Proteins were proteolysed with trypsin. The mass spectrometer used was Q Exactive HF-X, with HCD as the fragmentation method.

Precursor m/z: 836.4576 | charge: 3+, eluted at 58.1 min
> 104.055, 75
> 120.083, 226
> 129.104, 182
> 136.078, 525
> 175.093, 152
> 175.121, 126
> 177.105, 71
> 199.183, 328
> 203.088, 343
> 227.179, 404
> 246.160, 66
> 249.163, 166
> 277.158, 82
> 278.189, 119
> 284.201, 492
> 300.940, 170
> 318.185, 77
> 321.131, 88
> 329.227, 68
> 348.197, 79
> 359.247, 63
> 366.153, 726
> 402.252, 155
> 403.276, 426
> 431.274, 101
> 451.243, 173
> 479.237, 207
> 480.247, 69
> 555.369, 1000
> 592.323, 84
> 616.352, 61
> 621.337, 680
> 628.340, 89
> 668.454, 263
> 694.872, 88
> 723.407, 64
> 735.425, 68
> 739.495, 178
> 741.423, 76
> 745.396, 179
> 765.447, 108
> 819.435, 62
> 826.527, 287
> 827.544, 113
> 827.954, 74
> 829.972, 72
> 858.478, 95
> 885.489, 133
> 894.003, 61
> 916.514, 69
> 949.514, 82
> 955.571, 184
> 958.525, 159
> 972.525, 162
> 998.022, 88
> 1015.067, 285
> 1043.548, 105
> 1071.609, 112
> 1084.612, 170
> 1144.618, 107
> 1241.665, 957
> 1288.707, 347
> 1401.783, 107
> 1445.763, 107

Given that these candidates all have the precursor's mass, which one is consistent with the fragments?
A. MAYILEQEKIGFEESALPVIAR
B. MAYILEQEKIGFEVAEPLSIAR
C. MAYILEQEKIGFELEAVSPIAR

A
Matched b and y ions per candidate: 22 for A, 17 for B and 17 for C.

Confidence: 99%
Identified fragments: 175.12 is y1, 246.16 is y2, 359.25 is y3, 555.37 is y5, 278.19 is y5²⁺, 668.45 is y6, 739.50 is y7, 826.53 is y8, 955.57 is y9, 1084.61 is y10, 616.35 is y11²⁺, 1288.71 is y12, 1401.78 is y13, 765.45 is y14²⁺, 829.97 is y15²⁺, 894.00 is y16²⁺, 958.53 is y17²⁺, 1015.07 is y18²⁺, 1071.61 is y19²⁺, 203.09 is b2, 366.15 is b3, 479.24 is b4, 592.32 is b5, 885.49 is y16-NH3²⁺, 949.51 is y17-H2O²⁺, 175.09 is a2, 451.24 is a4, 249.16 is internal YI-CO, 277.16 is internal YI, 318.19 is internal IGF, 348.20 is internal AYI, 104.06 is imm. M, 120.08 is imm. F, 136.08 is imm. Y
Probable second peptide in the scan: LLGFPTANIEVDAGVR (2+, m/z 836.47): 227.18 is b2, 284.20 is b3, 402.25 is y4, 431.27 is b4, 745.40 is y7, 858.48 is y8, 972.53 is y9, 1144.62 is y11, 1241.67 is y12, 1445.76 is y14